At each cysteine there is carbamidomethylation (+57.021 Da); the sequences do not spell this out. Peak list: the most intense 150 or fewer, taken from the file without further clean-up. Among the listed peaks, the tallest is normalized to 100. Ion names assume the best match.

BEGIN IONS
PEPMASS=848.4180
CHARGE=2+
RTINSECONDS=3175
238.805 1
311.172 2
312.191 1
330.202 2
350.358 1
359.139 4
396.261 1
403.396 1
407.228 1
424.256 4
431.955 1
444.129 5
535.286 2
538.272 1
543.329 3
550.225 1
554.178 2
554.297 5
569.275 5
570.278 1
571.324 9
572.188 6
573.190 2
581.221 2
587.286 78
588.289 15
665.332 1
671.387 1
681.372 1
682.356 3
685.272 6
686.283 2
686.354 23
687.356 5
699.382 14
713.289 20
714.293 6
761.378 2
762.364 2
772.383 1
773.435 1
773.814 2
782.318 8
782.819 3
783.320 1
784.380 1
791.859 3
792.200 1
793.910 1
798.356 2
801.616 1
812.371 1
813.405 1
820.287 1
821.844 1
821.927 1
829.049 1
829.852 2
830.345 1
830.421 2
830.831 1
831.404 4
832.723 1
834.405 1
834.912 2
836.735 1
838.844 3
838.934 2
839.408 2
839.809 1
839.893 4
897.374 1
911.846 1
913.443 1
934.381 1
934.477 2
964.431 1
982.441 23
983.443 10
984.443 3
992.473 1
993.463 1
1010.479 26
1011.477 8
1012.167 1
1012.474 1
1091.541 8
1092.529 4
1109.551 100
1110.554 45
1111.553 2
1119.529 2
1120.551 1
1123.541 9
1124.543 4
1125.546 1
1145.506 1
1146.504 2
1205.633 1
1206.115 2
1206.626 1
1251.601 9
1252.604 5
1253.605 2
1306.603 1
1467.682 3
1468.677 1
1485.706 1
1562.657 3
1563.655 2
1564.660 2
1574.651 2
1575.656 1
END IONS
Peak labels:
- 330.202: y_3 +TPL
- 587.286: y_5 +PC
- 686.354: y_6 +V
- 934.477: y_8 +TF
- 1306.603: y_11 +DEQ
- 762.364: b_6
- 1010.479: b_8 +TF
- 1109.551: b_9 +V
- 1467.682: b_12 +PCT
- 312.191: y_3-H2O
- 569.275: y_5-H2O
- 992.473: b_8-H2O
- 993.463: b_8-NH3
- 1091.541: b_9-H2O
- 1092.529: b_9-NH3
- 839.408: precursor-H2O 2+
- 359.139: internal-PCT
- 570.278: y_5-H2O isotope
- 588.289: y_5 isotope
- 687.356: y_6 isotope
- 1011.477: b_8 isotope
- 1012.474: b_8 2nd isotope
- 1110.554: b_9 isotope
- 1111.553: b_9 2nd isotope
- 1468.677: b_12 isotope
Proposed peptide: LYIDEQTFVPCTPL
Estimated confidence: good, 90%
Formula: C78H118N16O24S
Share of listed intensity explained: 58%
Bond coverage: 6 of 13
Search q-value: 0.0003
Species: Staphylococcus aureus
Residues whose order the peaks leave open: L1-I3, D4-Q6, T7-F8, P10-C11, P13-L14

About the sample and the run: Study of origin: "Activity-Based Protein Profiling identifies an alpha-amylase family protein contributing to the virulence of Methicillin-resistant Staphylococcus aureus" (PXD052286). Organism of origin: Staphylococcus aureus. Sample conditions: strain: USA300 JE2; material: cells; medium: tryptic soy agar with 100 mM MgCl2; time: 24 h growth; extract: streptavidin enrichment of probe-labelled proteins. The proteins underwent trypsin digestion. Instrument: LTQ Orbitrap; fragmentation: CID.